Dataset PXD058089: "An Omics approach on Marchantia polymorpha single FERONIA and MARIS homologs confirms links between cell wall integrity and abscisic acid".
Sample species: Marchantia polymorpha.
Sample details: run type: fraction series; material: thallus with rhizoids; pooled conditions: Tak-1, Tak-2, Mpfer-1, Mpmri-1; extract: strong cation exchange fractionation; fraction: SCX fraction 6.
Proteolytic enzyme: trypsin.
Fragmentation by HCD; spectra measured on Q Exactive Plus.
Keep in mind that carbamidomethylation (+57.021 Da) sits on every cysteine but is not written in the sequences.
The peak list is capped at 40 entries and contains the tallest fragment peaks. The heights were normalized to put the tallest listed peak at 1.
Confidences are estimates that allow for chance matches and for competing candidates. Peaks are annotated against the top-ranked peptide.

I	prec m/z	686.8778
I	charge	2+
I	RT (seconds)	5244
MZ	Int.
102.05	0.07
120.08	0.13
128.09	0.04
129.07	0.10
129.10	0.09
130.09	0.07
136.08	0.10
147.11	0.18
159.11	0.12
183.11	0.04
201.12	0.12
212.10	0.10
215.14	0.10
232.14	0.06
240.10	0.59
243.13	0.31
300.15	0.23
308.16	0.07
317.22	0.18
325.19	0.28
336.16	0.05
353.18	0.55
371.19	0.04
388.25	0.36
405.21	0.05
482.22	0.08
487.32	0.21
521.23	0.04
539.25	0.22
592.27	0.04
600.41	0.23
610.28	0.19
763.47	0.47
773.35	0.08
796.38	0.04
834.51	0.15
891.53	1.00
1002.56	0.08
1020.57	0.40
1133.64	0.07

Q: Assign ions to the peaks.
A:
147.11 y1
317.22 y3
388.25 y4
487.32 y5
600.41 y6
763.47 y7
834.51 y8
891.53 y9
1020.57 y10
1133.64 y11
240.10 b2
353.18 b3
482.22 b4
539.25 b5
610.28 b6
773.35 b7
129.10 y1-H2O
130.09 y1-NH3
1002.56 y10-H2O
336.16 b3-NH3
521.23 b5-H2O
592.27 b6-H2O
212.10 a2
325.19 a3
129.07 GA internal
215.14 LE-CO internal
243.13 LE internal
300.15 LEG internal
371.19 QLE internal
405.21 GAYL internal
102.05 immonium E
136.08 immonium Y

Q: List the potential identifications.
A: (-17.03)-QQLEGAYLVAGIK [99%]

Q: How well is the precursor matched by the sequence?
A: Computed m/z 686.8772, giving +0.9 ppm error.

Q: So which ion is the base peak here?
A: The peak at m/z 891.53 belongs to y9, i.e. the last 9 residues (GAYLVAGIK), charge 1+.

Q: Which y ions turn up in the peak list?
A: y1, y3, y4, y5, y6, y7, y8, y9, y10 and y11.